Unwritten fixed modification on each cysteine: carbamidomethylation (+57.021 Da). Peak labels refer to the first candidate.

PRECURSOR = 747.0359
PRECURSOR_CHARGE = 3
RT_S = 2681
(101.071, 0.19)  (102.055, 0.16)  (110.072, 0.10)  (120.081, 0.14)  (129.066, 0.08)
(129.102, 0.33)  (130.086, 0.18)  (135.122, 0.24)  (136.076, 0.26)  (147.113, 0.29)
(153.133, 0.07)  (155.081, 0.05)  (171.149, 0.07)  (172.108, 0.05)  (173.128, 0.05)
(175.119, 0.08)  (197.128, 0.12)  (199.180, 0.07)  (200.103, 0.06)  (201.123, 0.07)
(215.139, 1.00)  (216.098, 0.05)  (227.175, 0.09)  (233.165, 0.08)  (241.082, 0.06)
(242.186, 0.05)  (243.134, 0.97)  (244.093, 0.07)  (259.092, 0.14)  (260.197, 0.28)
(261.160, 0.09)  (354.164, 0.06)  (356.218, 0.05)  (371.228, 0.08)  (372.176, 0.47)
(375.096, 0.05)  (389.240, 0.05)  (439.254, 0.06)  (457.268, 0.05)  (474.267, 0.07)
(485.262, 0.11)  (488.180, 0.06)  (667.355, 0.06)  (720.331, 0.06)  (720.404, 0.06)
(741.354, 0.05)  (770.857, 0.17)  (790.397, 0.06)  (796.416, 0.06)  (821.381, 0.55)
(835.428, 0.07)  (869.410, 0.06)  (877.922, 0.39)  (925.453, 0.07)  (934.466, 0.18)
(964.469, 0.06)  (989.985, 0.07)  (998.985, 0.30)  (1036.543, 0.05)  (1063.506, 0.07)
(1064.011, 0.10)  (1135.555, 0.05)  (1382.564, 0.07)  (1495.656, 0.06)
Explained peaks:
147.11,y(1)
260.20,y(2)
389.24,y(3)
1036.54,y(8)
720.33,y(11)²⁺
770.86,y(12)²⁺
821.38,y(13)²⁺
877.92,y(14)²⁺
934.47,y(15)²⁺
998.99,y(16)²⁺
1063.51,y(17)²⁺
243.13,b(2)
372.18,b(3)
485.26,b(4)
129.10,y(1)-H2O
130.09,y(1)-NH3
242.19,y(2)-H2O
371.23,y(3)-H2O
869.41,y(14)-NH3²⁺
925.45,y(15)-H2O²⁺
989.99,y(16)-H2O²⁺
354.16,b(3)-H2O
215.14,a(2)
457.27,a(4)
741.35,prec-NH3³⁺
199.18,int(LL-CO)
216.10,int(SQ)
227.18,int(LL)
241.08,int(EE-H2O)
259.09,int(EE)
356.22,int(ELL)
101.07,immonium Q
102.06,immonium E
120.08,immonium F
1064.01,y(17)²⁺ isotope
Best match: LEELLTTQCDRFSQEEIK
Reliability: very high, 99%
PTMs: only the fixed ones | Elemental formula: C95H155N25O35S | Calculated monoisotopic mass: 2238.0838 Da | Error: +0.9 ppm | Share of listed intensity explained: 75% | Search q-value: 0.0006 | Residues the ladder does not order: Q8-D10, R11-E15

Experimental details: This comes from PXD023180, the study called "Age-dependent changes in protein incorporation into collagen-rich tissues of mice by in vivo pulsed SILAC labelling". The sample comes from Mus musculus. Recorded for this sample: treatment: pulsed SILAC heavy lysine diet. The proteins had been digested by trypsin. For these spectra the fragmentation method was HCD.